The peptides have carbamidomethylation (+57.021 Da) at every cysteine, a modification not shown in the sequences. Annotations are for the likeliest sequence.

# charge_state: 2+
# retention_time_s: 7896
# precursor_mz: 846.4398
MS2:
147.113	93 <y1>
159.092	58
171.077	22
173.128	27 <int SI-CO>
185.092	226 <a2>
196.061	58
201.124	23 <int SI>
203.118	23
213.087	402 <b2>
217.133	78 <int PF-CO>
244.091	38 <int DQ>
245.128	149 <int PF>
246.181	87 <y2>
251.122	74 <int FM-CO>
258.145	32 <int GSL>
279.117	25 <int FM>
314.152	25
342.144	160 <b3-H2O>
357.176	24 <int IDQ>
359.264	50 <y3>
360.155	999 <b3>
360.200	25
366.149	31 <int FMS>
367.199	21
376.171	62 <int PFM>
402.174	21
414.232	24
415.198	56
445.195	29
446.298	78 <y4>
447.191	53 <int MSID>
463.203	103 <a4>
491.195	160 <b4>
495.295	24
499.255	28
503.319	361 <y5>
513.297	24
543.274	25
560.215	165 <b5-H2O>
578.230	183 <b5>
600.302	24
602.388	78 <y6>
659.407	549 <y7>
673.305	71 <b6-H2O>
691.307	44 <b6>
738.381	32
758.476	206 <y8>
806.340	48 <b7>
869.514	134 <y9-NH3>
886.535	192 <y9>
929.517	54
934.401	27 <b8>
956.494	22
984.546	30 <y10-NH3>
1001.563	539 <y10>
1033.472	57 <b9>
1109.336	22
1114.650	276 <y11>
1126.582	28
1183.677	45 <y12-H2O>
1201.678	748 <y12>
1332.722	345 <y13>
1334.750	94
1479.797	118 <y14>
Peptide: DPFMSIDQVGVGSLVK [very high, 99%]
Mods: none | Theoretical neutral mass: 1690.8600 Da | Error: +3.0 ppm | Bond coverage: 14 of 15 | Protein match: Pyruvate, phosphate dikinase (B9G79_12955, A0A1Z3NAB0) | Organism: Bdellovibrio bacteriovorus | Residues the ladder does not order: D1-P2

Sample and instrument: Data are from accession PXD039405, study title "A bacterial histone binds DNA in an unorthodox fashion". Proteolysis: trypsin. Fragmentation was done with HCD.